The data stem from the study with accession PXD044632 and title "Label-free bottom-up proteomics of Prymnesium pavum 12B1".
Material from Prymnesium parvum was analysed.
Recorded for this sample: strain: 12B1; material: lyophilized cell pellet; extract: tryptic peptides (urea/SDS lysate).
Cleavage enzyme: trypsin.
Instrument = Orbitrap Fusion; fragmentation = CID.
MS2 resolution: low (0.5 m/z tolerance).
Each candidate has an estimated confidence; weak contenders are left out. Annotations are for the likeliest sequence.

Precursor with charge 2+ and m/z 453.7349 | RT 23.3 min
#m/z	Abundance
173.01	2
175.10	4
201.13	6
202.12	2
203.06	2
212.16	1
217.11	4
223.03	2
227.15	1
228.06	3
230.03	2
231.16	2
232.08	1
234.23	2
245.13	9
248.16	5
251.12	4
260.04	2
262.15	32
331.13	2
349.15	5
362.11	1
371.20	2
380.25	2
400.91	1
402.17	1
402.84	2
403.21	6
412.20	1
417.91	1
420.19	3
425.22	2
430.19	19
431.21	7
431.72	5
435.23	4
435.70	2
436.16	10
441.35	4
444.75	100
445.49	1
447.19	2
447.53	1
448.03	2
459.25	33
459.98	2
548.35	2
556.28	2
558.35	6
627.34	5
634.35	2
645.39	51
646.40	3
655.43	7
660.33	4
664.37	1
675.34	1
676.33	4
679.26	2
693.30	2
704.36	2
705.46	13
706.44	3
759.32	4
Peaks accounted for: a2 = 234.23; b2-NH3 = 245.13; y2 = 248.16; b2 = 262.15; b3-H2O = 331.13; b3 = 349.15; a4 = 420.19; b4-H2O = 430.19; p-H2O++ = 444.75; y4 = 459.25; y5 = 558.35; y6-H2O = 627.34; y6 = 645.39; y6 M+1 = 646.40; y7 = 759.32
Proposed peptide: FNSVPNTK, 99%
Chemical formula: C40H63N11O13
Mass error: -6.0 ppm
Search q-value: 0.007
Order not fixed by the main ion series: P5-N6, T7-K8